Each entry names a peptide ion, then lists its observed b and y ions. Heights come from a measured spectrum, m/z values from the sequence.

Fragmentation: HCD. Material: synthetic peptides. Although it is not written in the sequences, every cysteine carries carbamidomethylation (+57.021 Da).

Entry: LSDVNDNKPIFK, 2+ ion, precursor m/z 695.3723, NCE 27
{147.113, 320} (y1),
{201.123, 200} (b2),
{294.181, 550} (y2),
{316.150, 730} (b3),
{407.265, 50} (y3),
{415.219, 200} (b4),
{431.245, 10} (y7++),
{488.267, 190} (y8++),
{492.243, 20} (b9++),
{504.318, 810} (y4),
{529.262, 90} (b5),
{537.801, 530} (y9++),
{595.314, 760} (y10++),
{622.320, 20} (b11++),
{632.413, 130} (y5),
{638.830, 1000} (y11++),
{644.289, 160} (b6),
{746.456, 300} (y6),
{758.332, 50} (b7),
{861.483, 300} (y7),
{886.427, 100} (b8),
{975.526, 980} (y8),
{983.479, 40} (b9),
{1074.594, 170} (y9),
{1096.563, 200} (b10),
{1189.621, 230} (y10),
{1243.632, 140} (b11),
{1276.653, 120} (y11)

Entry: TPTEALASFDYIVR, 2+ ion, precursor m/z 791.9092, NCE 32
{175.119, 150} (y1),
{199.108, 380} (b2),
{274.187, 60} (y2),
{300.155, 130} (b3),
{387.271, 40} (y3),
{429.198, 260} (b4),
{500.235, 320} (b5),
{550.335, 460} (y4),
{613.319, 90} (b6),
{665.362, 100} (y5),
{684.356, 50} (b7),
{741.385, 60} (y13++),
{812.430, 180} (y6),
{899.462, 650} (y7),
{970.499, 1000} (y8),
{1083.583, 600} (y9),
{1154.620, 510} (y10),
{1283.663, 250} (y11),
{1384.711, 250} (y12)

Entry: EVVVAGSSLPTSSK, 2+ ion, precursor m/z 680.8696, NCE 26
{147.113, 20} (y1),
{229.118, 910} (b2),
{234.145, 40} (y2),
{321.177, 60} (y3),
{328.187, 1000} (b3),
{422.225, 20} (y4),
{427.255, 310} (b4),
{467.746, 20} (y10++),
{498.292, 140} (b5),
{517.280, 50} (y11++),
{519.277, 510} (y5),
{555.314, 30} (b6),
{566.814, 50} (y12++),
{632.361, 80} (y6),
{642.346, 20} (b7),
{719.393, 110} (y7),
{806.425, 130} (y8),
{863.447, 760} (y9),
{934.484, 800} (y10),
{1033.552, 390} (y11),
{1132.621, 140} (y12)

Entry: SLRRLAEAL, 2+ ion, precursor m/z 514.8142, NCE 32
{132.102, 494} (y1),
{201.123, 71} (b2),
{203.139, 518} (y2),
{257.166, 153} (b4++),
{313.708, 71} (b5++),
{332.182, 24} (y3),
{349.227, 106} (b6++),
{357.224, 71} (b3),
{413.748, 1000} (b7++),
{414.756, 106} (y7++),
{449.267, 365} (b8++),
{471.298, 106} (y8++),
{513.326, 82} (b4),
{672.404, 141} (y6)

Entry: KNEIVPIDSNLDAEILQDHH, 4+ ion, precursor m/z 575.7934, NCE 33
{156.077, 390} (y1),
{243.145, 110} (b2),
{292.674, 50} (b5++),
{293.136, 230} (y2),
{325.156, 70} (y5++),
{341.200, 100} (b6++),
{372.188, 130} (b3),
{381.698, 50} (y6++),
{408.163, 150} (y3),
{446.220, 20} (y7++),
{481.738, 40} (y8++),
{485.272, 490} (b4),
{536.221, 200} (y4),
{539.252, 30} (y9++),
{572.944, 30} (y15+++),
{584.340, 1000} (b5),
{595.794, 30} (y10++),
{649.305, 320} (y5),
{652.815, 20} (y11++),
{681.393, 40} (b6),
{696.331, 20} (y12++),
{753.845, 40} (y13++),
{762.389, 150} (y6),
{794.477, 20} (b7),
{810.387, 20} (y14++),
{858.913, 50} (y15++),
{891.432, 90} (y7),
{909.504, 10} (b8),
{962.469, 100} (y8),
{1077.496, 110} (y9)

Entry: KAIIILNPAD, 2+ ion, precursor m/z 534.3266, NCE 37
{134.045, 90} (y1),
{200.139, 60} (b2),
{205.082, 120} (y2),
{270.199, 10} (b5++),
{302.135, 1000} (y3),
{313.223, 240} (b3),
{326.741, 60} (b6++),
{383.763, 40} (b7++),
{416.178, 80} (y4),
{426.307, 470} (b4),
{432.289, 20} (b8++),
{539.392, 740} (b5),
{652.476, 450} (b6),
{766.519, 970} (b7)

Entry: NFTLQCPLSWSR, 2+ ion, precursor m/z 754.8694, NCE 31
{175.119, 60} (y1),
{262.119, 530} (b2),
{262.151, 150} (y2),
{363.166, 280} (b3),
{373.203, 30} (y6++),
{448.230, 110} (y3),
{453.219, 30} (y7++),
{476.250, 40} (b4),
{517.248, 50} (y8++),
{535.262, 200} (y4),
{604.309, 30} (b5),
{648.346, 40} (y5),
{745.399, 930} (y6),
{764.340, 20} (b6),
{905.430, 1000} (y7),
{1033.488, 880} (y8),
{1146.572, 540} (y9),
{1247.620, 500} (y10)